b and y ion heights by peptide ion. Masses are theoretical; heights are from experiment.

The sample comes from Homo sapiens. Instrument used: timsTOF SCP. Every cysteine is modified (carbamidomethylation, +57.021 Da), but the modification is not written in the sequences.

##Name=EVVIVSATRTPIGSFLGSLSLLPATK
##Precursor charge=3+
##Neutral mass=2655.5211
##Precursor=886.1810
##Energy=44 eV
#mz	Rel. Int. %	ion
328.1867	53	b3
416.2504	100	y4
441.2708	58	b4
528.8060	37	b10++
529.3344	46	y5
540.3392	69	b5
623.8739	50	y12++
627.3712	61	b6
642.4185	58	y6
662.3852	51	b13++
698.4083	15	b7
729.4505	70	y7
779.4354	45	b15++
842.5346	39	y8
929.5435	30	y18++
929.5666	31	y9
955.5571	28	b9
986.5881	36	y10
1015.5859	31	y20++
1059.1019	47	y21++
1099.6721	25	y11
1108.6361	54	y22++
1165.1781	60	y23++
1390.7941	43	y14

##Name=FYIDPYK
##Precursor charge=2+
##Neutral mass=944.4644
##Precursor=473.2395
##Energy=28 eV
#mz	Rel. Int. %	ion
310.1761	15	y2
311.1390	24	b2
407.2289	100	y3
424.2231	19	b3
522.2559	47	y4
539.2500	9	b4
635.3399	37	y5
798.4033	12	y6

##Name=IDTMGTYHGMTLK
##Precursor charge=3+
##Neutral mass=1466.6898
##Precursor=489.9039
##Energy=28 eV
#mz	Rel. Int. %	ion
330.1660	61	b3
461.2065	43	b4
504.2526	93	y9++
549.3065	83	y5
569.7728	100	y10++
620.2966	24	y11++
686.3654	39	y6
950.4764	53	y8
1007.4979	50	y9

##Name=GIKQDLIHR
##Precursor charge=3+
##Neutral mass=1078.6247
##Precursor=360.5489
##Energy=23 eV
#mz	Rel. Int. %	ion
213.1346	23	y3++
312.1779	39	y2
327.1901	50	y5++
425.2619	76	y3
427.2664	35	b4
455.2669	100	y7++
538.3460	46	y4
542.2933	19	b5
653.3729	27	y5
655.3774	6	b6
781.4315	52	y6

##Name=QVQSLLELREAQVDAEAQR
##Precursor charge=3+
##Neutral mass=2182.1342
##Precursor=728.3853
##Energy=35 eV
#mz	Rel. Int. %	ion
356.1928	81	b3
556.3090	62	b5
574.2944	52	y5
669.3930	45	b6
689.3213	45	y6
698.3832	90	b12++
757.8815	44	y13++
788.3897	42	y7
798.4356	5	b7
814.4235	100	y14++
870.9656	63	y15++
914.4816	49	y16++
916.4483	60	y8
978.5109	50	y17++

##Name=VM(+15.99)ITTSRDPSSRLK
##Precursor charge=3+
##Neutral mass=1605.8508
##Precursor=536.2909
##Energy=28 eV
#mz	Rel. Int. %	ion
247.1111	40	b2
403.2155	35	b7++
416.2980	30	y3
460.7289	33	b8++
461.2428	24	b4
503.3300	28	y4
523.2911	48	y9++
552.7713	54	b10++
573.8149	49	y10++
590.3621	40	y5
624.3387	100	y11++
674.3379	32	b12++
680.8808	79	y12++
687.4148	51	y6
754.3985	46	y13++
920.4506	24	b8

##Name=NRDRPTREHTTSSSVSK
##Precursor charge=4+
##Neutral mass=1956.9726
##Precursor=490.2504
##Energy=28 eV
#mz	Rel. Int. %	ion
234.1448	66	y2
271.6433	97	b4++
386.1783	75	b3
398.7060	13	y8++
448.7441	65	b7++
507.2773	55	y5
531.7567	30	y10++
594.3093	38	y6
632.3187	48	b10++
695.3570	28	y7
708.8575	96	y13++
726.3585	100	b12++
813.3906	47	b14++
862.9248	98	b15++

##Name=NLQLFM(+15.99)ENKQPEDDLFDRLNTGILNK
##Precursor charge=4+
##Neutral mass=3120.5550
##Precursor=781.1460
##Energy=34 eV
#mz	Rel. Int. %	ion
228.1343	7	b2
356.1928	77	b3
374.2398	56	y3
469.2769	100	b4
616.3453	44	b5
631.8135	86	b10++
645.3930	67	y6
645.8619	82	y11++
892.4233	66	b7
930.4785	58	y16++

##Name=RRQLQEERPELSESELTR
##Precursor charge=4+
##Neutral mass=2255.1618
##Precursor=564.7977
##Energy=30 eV
#mz	Rel. Int. %	ion
276.1666	36	y2
389.2507	12	y3
406.2303	29	b6++
470.7516	21	b7++
518.2933	48	y4
548.8021	49	b8++
554.3521	28	b4
580.7933	53	y10++
605.3253	100	y5
734.3679	41	y6
787.8865	33	y13++
821.4000	27	y7
851.9158	8	y14++
908.4578	30	y15++
934.4665	42	b15++
934.4840	18	y8
972.4871	26	y16++
991.0085	42	b16++
1160.5793	18	y10

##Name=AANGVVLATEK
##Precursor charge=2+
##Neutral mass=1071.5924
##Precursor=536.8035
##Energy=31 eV
#mz	Rel. Int. %	ion
257.1244	35	b3
314.1459	100	b4
377.2031	41	y3
413.2143	51	b5
448.2402	36	y4
512.2827	31	b6
561.3243	58	y5
660.3926	54	y6
759.4611	62	y7
816.4825	57	y8
930.5255	9	y9
1001.5626	26	y10

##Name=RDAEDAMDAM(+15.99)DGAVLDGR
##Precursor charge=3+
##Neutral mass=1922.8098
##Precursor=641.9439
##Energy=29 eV
#mz	Rel. Int. %	ion
280.1635	69	y5++
343.1725	42	b3
347.1674	53	y3
452.6769	59	b8++
460.2514	73	y4
472.2150	43	b4
475.2240	68	y9++
488.1955	100	b9++
510.7426	59	y10++
559.3198	56	y5
561.7131	92	b10++
587.2420	29	b5
619.2266	35	b11++
630.3569	39	y6
633.7763	13	y12++
647.7374	60	b12++
658.2791	53	b6
683.2559	66	b13++
687.3784	40	y7
789.3196	53	b7
789.3322	37	b15++
791.3296	50	y15++
802.4053	43	y8
826.8481	43	y16++
904.3465	28	b8
949.4407	28	y9
975.3836	41	b9
1020.4778	25	y10
1122.4191	23	b10
1135.5048	41	y11

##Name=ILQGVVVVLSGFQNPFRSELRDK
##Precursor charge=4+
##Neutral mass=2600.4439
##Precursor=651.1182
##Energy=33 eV
#mz	Rel. Int. %	ion
355.2340	43	b3
511.3239	41	b5
574.3146	51	y9++
610.3923	46	b6
631.3360	47	y10++
695.3653	50	y11++
709.4607	8	b7
768.8995	40	y12++
797.4102	27	y13++
808.5291	28	b8
840.9263	60	y14++
897.4683	100	y15++
947.0025	44	y16++
1046.0709	25	y18++
1124.1158	36	y20++
1261.6648	9	y10